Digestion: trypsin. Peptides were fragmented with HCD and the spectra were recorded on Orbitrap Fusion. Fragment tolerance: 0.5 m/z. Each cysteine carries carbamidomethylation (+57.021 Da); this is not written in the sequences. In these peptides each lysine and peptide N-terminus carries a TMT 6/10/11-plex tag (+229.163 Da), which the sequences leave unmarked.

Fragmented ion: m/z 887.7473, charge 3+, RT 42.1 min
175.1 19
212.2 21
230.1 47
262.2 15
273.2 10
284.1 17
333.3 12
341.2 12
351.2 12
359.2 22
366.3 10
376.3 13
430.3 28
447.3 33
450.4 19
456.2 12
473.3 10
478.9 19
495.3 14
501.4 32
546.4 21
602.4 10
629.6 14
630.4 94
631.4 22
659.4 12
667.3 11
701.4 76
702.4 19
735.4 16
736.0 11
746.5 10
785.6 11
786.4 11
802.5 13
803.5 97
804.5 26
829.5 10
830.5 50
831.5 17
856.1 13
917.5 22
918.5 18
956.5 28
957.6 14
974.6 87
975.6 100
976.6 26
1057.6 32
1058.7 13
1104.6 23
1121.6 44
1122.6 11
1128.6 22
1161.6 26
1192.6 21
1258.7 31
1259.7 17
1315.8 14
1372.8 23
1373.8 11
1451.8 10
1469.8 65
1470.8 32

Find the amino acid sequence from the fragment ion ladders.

From precursor m/z 887.7473 and charge 3+, the neutral mass comes to 2660.220 Da.

y series read C-terminus first; origin at water plus a proton (19.018):
y1 175.1: +156.1 = R
y2 262.2: +87.1 = S
y3 333.3: +71.1 = A
y4 447.3: +114.0 = N
y5 546.4: +99.1 = V
y6 659.4: +113.0 = L/I
y7 746.5: +87.1 = S
y8 803.5: +57.0 = G
y9 918.5: +115.0 = D
y10 975.6: +57.1 = G
y11 1104.6: +129.0 = E
y12 1161.6: +57.0 = G
y13 1258.7: +97.1 = P
y14 1315.8: +57.1 = G
y15 1372.8: +57.0 = G
y16 1469.8: +97.0 = P
From the last y ion to the intact peptide (MH+): 1191.4 = a stretch of undetermined residues

b ladder, read from the N-terminal end, beginning with a proton (1.007):
b1 359.2: +358.2 = E with the terminal +229.16
b3 501.4: +142.2 = tentatively A + A
b4 630.4: +129.0 = E
b5 701.4: +71.0 = A
b6 830.5: +129.1 = E
b7 917.5: +87.0 = S
b8 974.6: +57.1 = G
b9 1121.6: +147.0 = tentatively F, or M(+15.99)
b10 1192.6: +71.0 = A

These steps get as far as E[142.2 Da]EAESG[147.0 Da]APGGPGEGDGSLVNASR, leaving the gaps open. Leu and Ile weigh the same, so both are written L.

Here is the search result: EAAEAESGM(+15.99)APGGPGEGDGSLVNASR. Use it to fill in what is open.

The gap of 142.2 is AA, calculated 142.074.
The gap of 147.0 is M(+15.99), calculated 147.035.
Peptide mass: 2660.219 Da (calculated).

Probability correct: 99%
Peak labels:
975.6  y10
803.5  y8
630.4  b4
974.6  b8
701.4  b5
1469.8  y16
830.5  b6
1121.6  b9
447.3  y4
501.4  b3
1470.8  y16 isotope
1258.7  y13
430.3  b2 or y4-NH3
956.5  b8-H2O
1161.6  y12
804.5  y8 isotope
976.6  y10 isotope
1372.8  y15
1104.6  y11
917.5  b7
631.4  b4 isotope
359.2  b1
1192.6  b10
546.4  y5
175.1  y1
918.5  y9
1259.7  y13 isotope
831.5  b6 isotope
735.4  y16^2
262.2  y2
1315.8  y14
802.5  a6
333.3  y3
659.4  y6
1373.8  y15 isotope
785.6  y8-H2O
1122.6  b9 isotope
1451.8  y16-H2O
473.3  a3
746.5  y7
602.4  a4